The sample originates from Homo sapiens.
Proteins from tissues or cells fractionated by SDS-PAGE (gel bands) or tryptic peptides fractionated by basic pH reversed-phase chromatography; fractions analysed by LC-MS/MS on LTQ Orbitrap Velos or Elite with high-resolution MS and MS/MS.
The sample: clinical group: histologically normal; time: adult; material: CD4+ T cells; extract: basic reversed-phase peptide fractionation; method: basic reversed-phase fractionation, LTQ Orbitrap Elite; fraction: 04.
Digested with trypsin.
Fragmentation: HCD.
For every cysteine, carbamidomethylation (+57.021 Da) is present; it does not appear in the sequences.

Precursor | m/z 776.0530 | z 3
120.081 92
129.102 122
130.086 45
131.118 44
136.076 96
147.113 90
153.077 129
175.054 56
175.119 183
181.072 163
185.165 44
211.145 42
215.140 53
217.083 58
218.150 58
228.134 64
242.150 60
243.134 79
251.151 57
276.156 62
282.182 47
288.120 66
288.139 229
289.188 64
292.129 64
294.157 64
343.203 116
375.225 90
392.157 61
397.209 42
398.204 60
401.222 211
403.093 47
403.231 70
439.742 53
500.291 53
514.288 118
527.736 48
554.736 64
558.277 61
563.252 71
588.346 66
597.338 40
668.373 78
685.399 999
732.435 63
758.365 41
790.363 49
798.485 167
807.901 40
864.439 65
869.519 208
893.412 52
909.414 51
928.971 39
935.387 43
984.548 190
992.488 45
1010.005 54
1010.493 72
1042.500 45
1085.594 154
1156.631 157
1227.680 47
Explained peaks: 175.119 -> y1, 588.346 -> y5, 685.399 -> y6, 343.203 -> y6^2+, 798.485 -> y7, 869.519 -> y8, 984.548 -> y9, 1085.594 -> y10, 1156.631 -> y11, 1227.680 -> y12, 181.072 -> b1, 294.157 -> b2, 668.373 -> y6-NH3, 935.387 -> b8-NH3, 153.077 -> a1, 211.145 -> int IP, 217.083 -> int TD, 282.182 -> int AIP, 288.120 -> int ATD, 397.209 -> int DAIP, 398.204 -> int PSNV, 120.081 -> imm(F)
Plausible peptides:
1. (+43.01)-HLDGKDENFAATDAIPSNVLR | 99%
PTMs: carbamylation on the N-terminus | Theoretical neutral mass: 2325.1349 Da | Mass error: +1.0 ppm | Cleavages seen: 11 of 20 | Taxon: Homo sapiens | Measured neutral mass: 2325.137 Da | Order not shown by the fragments: D3-F9, S17-L20